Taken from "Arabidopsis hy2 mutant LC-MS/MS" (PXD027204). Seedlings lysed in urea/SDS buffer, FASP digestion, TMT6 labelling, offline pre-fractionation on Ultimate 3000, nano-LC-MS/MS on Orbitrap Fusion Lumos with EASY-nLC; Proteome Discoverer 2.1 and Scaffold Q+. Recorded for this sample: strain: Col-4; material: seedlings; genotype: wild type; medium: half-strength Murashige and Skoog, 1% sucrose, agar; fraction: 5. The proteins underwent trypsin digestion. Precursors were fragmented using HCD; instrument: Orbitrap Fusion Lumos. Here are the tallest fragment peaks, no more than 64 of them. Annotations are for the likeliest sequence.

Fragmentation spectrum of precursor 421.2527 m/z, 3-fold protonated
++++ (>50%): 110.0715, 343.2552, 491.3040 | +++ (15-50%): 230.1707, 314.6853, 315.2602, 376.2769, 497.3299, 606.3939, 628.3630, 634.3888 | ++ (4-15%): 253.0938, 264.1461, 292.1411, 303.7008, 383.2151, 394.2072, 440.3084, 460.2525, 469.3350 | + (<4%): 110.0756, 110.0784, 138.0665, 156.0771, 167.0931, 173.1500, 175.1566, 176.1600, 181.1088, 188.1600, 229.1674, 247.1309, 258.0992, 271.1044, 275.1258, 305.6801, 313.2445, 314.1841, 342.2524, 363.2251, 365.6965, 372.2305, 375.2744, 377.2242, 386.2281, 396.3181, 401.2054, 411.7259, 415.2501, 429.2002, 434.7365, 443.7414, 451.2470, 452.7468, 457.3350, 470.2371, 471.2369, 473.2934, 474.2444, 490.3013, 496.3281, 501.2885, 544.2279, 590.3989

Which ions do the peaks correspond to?
110.0715 [imm H] | 230.1707 [tag ion] | 247.1309 [internal HH-CO] | 253.0938 [internal HD] | 275.1258 [internal HH] | 292.1411 [internal PGH] | 305.6801 [y3-H2O++] | 314.6853 [y3++] | 315.2602 [a1] | 343.2552 [b1] | 376.2769 [y1] | 377.2242 [b5-H2O++] | 383.2151 [y4++] | 386.2281 [b5++] | 411.7259 [y5++] | 415.2501 [precursor-H2O+++] | 429.2002 [internal PGHH] | 434.7365 [b6-H2O++] | 440.3084 [b2] | 443.7414 [b6++] | 451.2470 [y6-H2O++] | 460.2525 [y6++] | 469.3350 [a3] | 473.2934 [y2-H2O] | 491.3040 [y2] | 497.3299 [b3] | 544.2279 [internal PGHHD] | 606.3939 [a4] | 628.3630 [y3] | 634.3888 [b4]

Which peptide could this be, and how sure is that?
#1 [TMT6plex]-LPGHHDK[TMT6plex] (prob. 0.99)